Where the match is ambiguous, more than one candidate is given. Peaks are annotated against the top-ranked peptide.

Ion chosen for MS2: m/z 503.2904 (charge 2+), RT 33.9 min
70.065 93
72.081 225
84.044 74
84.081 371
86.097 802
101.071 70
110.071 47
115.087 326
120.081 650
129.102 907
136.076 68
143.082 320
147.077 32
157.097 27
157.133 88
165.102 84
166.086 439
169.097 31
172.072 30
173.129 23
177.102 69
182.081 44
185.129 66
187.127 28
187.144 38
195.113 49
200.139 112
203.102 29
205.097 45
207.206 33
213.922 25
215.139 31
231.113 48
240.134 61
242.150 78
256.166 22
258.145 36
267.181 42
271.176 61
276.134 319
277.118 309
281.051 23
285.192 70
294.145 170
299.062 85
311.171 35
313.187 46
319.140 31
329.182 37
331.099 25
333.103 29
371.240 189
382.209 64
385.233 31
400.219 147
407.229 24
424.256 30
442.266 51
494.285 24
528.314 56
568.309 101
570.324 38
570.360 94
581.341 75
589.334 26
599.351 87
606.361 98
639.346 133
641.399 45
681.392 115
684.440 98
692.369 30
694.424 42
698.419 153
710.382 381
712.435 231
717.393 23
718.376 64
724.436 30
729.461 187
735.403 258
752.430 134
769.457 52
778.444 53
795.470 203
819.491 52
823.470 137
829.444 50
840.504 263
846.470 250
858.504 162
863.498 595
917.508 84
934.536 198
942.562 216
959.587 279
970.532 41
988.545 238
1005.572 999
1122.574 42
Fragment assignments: 84.044 E-H2O immonium | 84.081 K-NH3 immonium | 86.097 L/I immonium | 101.071 Q immonium | 115.087 a2 | 120.081 F immonium | 143.082 b2 | 157.133 internal AL-CO | 166.086 y1 | 185.129 internal AL | 200.139 internal AK | 240.134 internal KE-H2O | 242.150 internal LQ | 258.145 internal KE | 271.176 b3 | 276.134 y2-H2O | 277.118 y2-NH3 | 294.145 y2 | 311.171 internal AKE-H2O | 313.187 internal ALQ | 329.182 internal AKE | 382.209 b4-H2O | 400.219 b4 | 407.229 y3 | 442.266 internal EKAL | 494.285 precursor-H2O(2+) | 528.314 b5 | 581.341 b6-H2O | 589.334 y5-NH3 | 599.351 b6 | 606.361 y5 | 684.440 a7 | 694.424 b7-H2O | 712.435 b7 | 717.393 y6-H2O | 718.376 y6-NH3 | 735.403 y6 | 823.470 b8-NH3 | 846.470 y7-NH3 | 863.498 y7 | 917.508 y8-NH3 | 934.536 y8 | 1005.572 precursor
Assignment: AAKEKALQF
Confidence: 0.99
Modifications: none
Formula: C46H76N12O13
Theoretical neutral mass: 1004.5655 Da
Intensity explained: 59%
Bonds covered: 8 of 8
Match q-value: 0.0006
Protein: T-complex protein 1 subunit zeta (CCT6A, P40227)
Position in protein: 125-133
Neutral mass: 1004.566 Da
Order taken from the database: none

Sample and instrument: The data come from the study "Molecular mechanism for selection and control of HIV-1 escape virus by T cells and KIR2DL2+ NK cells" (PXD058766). Species listed for the study: Homo sapiens and Human immunodeficiency virus 1. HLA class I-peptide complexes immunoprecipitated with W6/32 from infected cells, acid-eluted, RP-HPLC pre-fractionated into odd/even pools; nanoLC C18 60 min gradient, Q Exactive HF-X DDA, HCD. Conditions of this sample: strain: CD4.221-C*12:02; material: B lymphoblastoid cells; treatment: HIV-1 NL4-3 PolV472A infection; genotype: virus Pol V472A mutant; time: 3 days post infection; extract: HLA class I peptides (W6/32 immunoprecipitation); fraction: odd fraction pool. The peptides went into the measurement without being digested by a protease.